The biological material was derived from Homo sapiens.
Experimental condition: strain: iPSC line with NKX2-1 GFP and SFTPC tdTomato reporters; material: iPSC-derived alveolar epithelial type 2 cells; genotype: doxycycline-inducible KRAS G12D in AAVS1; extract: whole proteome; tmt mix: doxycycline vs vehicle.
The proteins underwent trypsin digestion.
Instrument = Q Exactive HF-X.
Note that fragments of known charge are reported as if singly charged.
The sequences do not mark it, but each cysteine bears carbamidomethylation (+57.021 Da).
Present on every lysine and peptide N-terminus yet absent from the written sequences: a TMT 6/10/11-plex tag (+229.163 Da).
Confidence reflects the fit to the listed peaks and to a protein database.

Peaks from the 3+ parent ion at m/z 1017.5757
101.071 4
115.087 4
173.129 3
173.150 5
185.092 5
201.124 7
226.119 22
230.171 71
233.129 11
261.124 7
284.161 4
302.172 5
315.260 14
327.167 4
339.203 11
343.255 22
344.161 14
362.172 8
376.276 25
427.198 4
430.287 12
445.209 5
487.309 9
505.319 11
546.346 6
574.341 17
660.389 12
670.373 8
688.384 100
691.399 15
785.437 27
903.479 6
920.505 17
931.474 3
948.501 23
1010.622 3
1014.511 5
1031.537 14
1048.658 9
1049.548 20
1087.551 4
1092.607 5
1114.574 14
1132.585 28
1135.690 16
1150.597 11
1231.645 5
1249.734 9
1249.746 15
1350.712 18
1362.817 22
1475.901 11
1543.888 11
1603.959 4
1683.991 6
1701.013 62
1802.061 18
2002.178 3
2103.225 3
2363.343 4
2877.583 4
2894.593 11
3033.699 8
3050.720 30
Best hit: LSGSNPYTTVTPQIINSKWEK (confident)
Mods: only the fixed ones | Precursor error: -0.1 ppm | Cleavages seen: 20 of 20 | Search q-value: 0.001 | Order not fixed by the main ion series: none
Fragment assignments:
- Q immonium, 101.071
- int. TV-CO, 173.129
- int. TV, 201.124
- int. PQ, 226.119
- cleaved tag, 230.171
- int. PY-CO, 233.129
- int. PY, 261.124
- int. TTV-H2O, 284.161
- int. TTV, 302.172
- a1, 315.260
- int. TPQ, 327.167
- int. PQI, 339.203
- b1, 343.255
- int. PYT-H2O, 344.161
- int. PYT, 362.172
- y1, 376.276
- b2, 430.287
- b3, 487.309
- y2, 505.319
- a4, 546.346
- b4, 574.341
- a5, 660.389
- b5-H2O, 670.373
- b5, 688.384
- y3, 691.399
- b6, 785.437
- a7, 920.505
- b7-NH3, 931.474
- b7, 948.501
- b8-H2O, 1031.537
- y4, 1048.658
- b8, 1049.548
- b9-H2O, 1132.585
- y5, 1135.690
- b9, 1150.597
- b10-H2O, 1231.645
- y6, 1249.734
- b11, 1350.712
- y7, 1362.817
- y8, 1475.901
- y9, 1603.959
- y10-NH3, 1683.991
- y10, 1701.013
- y11, 1802.061
- y13, 2002.178
- y14, 2103.225
- y16, 2363.343
- precursor, 3050.720